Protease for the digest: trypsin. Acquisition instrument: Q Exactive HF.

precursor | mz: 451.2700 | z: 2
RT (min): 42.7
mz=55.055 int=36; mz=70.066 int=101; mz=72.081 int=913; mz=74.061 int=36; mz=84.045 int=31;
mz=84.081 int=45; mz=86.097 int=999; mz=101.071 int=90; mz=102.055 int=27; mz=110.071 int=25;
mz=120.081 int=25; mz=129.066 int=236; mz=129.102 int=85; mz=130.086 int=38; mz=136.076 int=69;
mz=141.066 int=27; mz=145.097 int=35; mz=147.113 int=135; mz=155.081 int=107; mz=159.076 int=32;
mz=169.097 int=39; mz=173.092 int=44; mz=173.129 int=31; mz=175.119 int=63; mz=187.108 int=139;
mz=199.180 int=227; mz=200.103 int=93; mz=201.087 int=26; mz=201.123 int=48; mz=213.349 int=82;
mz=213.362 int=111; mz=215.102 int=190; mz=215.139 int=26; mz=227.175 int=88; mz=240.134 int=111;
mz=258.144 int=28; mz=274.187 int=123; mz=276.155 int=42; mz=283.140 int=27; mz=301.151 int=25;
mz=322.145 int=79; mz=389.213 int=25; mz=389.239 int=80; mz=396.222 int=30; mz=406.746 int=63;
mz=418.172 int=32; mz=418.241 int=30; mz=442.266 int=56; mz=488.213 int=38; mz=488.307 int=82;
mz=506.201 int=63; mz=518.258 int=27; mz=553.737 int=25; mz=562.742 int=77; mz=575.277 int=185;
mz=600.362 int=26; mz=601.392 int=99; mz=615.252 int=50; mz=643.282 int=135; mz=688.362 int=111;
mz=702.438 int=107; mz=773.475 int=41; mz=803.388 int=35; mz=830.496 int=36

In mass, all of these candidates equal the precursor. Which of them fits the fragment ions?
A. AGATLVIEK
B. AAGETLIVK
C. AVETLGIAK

Option A. Series b and y, matched ions: 11 for A, 4 for B and 2 for C.

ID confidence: 99%
Fragment ions: immonium V 72.081 | immonium T 74.061 | immonium E-18 84.045 | immonium K-17 84.081 | immonium L/I 86.097 | a2 101.071 | immonium E 102.055 | b2 129.066 | y1-18 129.102 | y1-17 130.086 | int. AT-28 145.097 | y1 147.113 | int. AT-18 155.081 | int. AT 173.092 | b3 200.103 | int. TL 215.139 | y2-18 258.144 | y2 276.155 | b4-18 283.140 | b4 301.151 | y3 389.239 | b5-18 396.222 | y8-18^2 406.746 | p-18^2 442.266 | y4 488.307 | y5 601.392 | y6 702.438 | y7 773.475 | y8 830.496
Another precursor seems to contribute: VDLGEDVR [z=2] - y1 175.119 | b2 215.102 | y2 274.187 | y3 389.213 | y4 518.258 | y5 575.277 | y6 688.362 | y7 803.388